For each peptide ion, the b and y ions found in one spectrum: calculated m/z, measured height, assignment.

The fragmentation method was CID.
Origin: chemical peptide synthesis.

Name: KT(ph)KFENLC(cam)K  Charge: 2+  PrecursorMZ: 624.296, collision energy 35
307.143;220 y2
310.116;280 b2
357.665;20 b5 2+
405.694;40 y6 2+
420.228;200 y3
438.211;220 b3
469.742;170 y7 2+
471.228;70 b7 2+
534.270;689 y4
551.244;230 b8 2+
560.249;809 y8 2+
585.280;390 b4
663.313;360 y5
714.322;180 b5
810.381;999 y6
828.365;140 b6
938.476;939 y7
941.449;160 b7
1101.480;270 b8
1119.490;270 y8

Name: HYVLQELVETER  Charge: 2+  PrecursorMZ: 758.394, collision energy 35
301.130;360 b2
400.198;170 b3
405.209;80 y3
513.282;120 b4
534.252;190 y4
633.320;180 y5
641.341;120 b5
689.864;50 y11 2+
746.404;160 y6
770.383;70 b6
875.447;260 y7
883.467;120 b7
982.536;170 b8
1003.505;380 y8
1111.578;110 b9
1116.589;689 y9
1212.626;20 b10
1215.658;999 y10
1341.668;30 b11
1378.721;240 y11

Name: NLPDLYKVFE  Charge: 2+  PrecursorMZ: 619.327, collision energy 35
228.134;160 b2
295.129;60 y2
394.197;10 y3
505.763;999 y8 2+
522.292;30 y4
545.800;50 b9 2+
553.298;30 b5
562.305;40 y9 2+
685.356;50 y5
716.361;40 b6
798.440;20 y6
844.456;20 b7
913.467;10 y7
943.525;100 b8
1010.519;809 y8
1090.593;60 b9

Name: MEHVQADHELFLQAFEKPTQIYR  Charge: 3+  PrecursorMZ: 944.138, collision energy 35
313.142;20 b5 2+
338.182;40 y2
348.660;40 b6 2+
389.216;40 y6 2+
398.149;220 b3
451.266;60 y3
453.264;160 y7 2+
497.218;200 b4
517.785;40 y8 2+
539.225;160 b9 2+
579.325;80 y4
591.319;120 y9 2+
595.767;120 b10 2+
625.276;200 b5
626.838;140 y10 2+
669.301;380 b11 2+
680.373;140 y5
690.867;40 y11 2+
696.313;140 b6
725.843;200 b12 2+
747.409;180 y12 2+
777.425;999 y6
789.872;180 b13 2+
811.340;320 b7
820.943;180 y13 2+
825.391;480 b14 2+
877.485;220 y14 2+
898.925;360 b15 2+
905.520;460 y7
963.446;200 b16 2+
1010.536;440 y16 2+
1027.494;120 b17 2+
1034.563;260 y8
1068.050;160 y17 2+
1076.020;60 b18 2+
1077.442;160 b9
1103.568;539 y18 2+
1126.544;80 b19 2+
1167.598;859 y19 2+
1181.631;360 y9
1190.526;180 b10
1217.132;240 y20 2+
1247.115;60 b21 2+
1252.668;539 y10
1285.661;120 y21 2+
1328.647;100 b22 2+
1337.594;120 b11
1350.182;40 y22 2+
1380.727;120 y11
1450.678;120 b12
1493.811;40 y12
1578.737;60 b13
1925.885;40 b16

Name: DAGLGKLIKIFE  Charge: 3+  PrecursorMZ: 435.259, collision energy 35
148.060;60 y1
187.071;130 b2
244.093;40 b3
271.650;20 b6 2+
295.129;30 y2
325.200;30 y5 2+
328.192;20 b7 2+
357.177;70 b4
381.742;80 y6 2+
384.734;40 b8 2+
408.213;30 y3
414.198;60 b5
474.300;260 y8 2+
505.324;30 b10 2+
530.842;170 y9 2+
536.308;150 y4
542.293;60 b6
559.353;999 y10 2+
578.858;180 b11 2+
594.871;90 y11 2+
649.392;80 y5
655.377;60 b7
762.476;40 y6
768.461;30 b8

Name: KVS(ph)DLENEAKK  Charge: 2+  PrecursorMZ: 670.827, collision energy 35
228.171;260 b2
275.208;90 y2
312.144;20 b5 2+
346.245;380 y3
359.690;10 y6 2+
395.169;170 b3
416.232;20 y7 2+
433.686;10 b7 2+
473.746;20 y8 2+
475.287;230 y4
498.208;90 b8 2+
510.196;410 b4
533.726;40 b9 2+
557.245;70 y9 2+
589.330;619 y5
597.774;30 b10 2+
606.779;549 y10 2+
623.280;579 b5
718.373;519 y6
752.323;350 b6
831.457;999 y7
866.366;60 b7
946.484;599 y8
995.408;290 b8
1066.445;490 b9
1113.482;210 y9
1194.540;410 b10
1212.551;100 y10

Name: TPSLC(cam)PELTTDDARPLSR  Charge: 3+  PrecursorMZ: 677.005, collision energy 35
199.108;10 b2
286.140;10 b3
350.217;110 y6 2+
399.224;20 b4
407.730;30 y7 2+
472.288;30 y4
515.767;10 y9 2+
559.254;50 b5
566.291;30 y10 2+
622.833;70 y11 2+
628.389;10 y5
656.307;40 b6
687.355;30 y12 2+
699.426;40 y6
735.881;999 y13 2+
779.364;10 b14 2+
785.350;40 b7
814.453;30 y7
815.896;659 y14 2+
872.438;220 y15 2+
884.433;10 b16 2+
915.954;370 y16 2+
964.481;30 y17 2+
1330.583;20 b12